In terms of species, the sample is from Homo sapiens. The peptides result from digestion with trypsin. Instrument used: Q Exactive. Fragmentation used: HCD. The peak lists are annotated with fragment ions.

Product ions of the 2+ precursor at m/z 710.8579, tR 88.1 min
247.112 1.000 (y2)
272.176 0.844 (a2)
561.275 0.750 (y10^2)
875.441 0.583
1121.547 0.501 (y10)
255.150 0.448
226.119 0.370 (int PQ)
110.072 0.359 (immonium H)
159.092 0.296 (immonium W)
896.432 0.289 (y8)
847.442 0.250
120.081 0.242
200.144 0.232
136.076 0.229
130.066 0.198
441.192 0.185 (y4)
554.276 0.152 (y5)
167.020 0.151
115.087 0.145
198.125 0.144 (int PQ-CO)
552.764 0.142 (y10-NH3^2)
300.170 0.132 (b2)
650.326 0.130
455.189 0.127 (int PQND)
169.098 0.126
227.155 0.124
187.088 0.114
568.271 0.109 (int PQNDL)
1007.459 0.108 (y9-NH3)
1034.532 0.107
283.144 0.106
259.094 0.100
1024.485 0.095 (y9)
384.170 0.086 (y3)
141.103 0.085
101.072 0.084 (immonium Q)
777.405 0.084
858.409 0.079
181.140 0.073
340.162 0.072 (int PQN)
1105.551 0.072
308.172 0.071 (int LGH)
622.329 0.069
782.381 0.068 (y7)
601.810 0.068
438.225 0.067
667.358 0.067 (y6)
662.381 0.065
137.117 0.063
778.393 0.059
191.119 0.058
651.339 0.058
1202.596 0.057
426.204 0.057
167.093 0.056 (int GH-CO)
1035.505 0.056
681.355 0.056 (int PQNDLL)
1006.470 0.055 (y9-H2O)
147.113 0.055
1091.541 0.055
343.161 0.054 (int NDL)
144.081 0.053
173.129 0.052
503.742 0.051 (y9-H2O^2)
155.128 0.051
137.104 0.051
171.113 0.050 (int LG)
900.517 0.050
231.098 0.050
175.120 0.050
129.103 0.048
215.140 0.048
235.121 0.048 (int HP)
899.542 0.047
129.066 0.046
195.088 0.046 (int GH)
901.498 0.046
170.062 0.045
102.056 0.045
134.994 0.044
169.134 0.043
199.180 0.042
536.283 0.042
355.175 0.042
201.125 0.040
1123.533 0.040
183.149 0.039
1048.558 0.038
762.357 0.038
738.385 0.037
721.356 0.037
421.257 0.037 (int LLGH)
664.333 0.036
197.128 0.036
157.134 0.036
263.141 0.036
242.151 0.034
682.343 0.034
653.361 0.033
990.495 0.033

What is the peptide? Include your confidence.
WLPQNDLLGHPM
Assignment confidence: high

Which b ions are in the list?
b2.

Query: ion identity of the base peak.
The peak at m/z 247.112 is assigned to y2, which represents the last 2 residues (PM), charge 1+.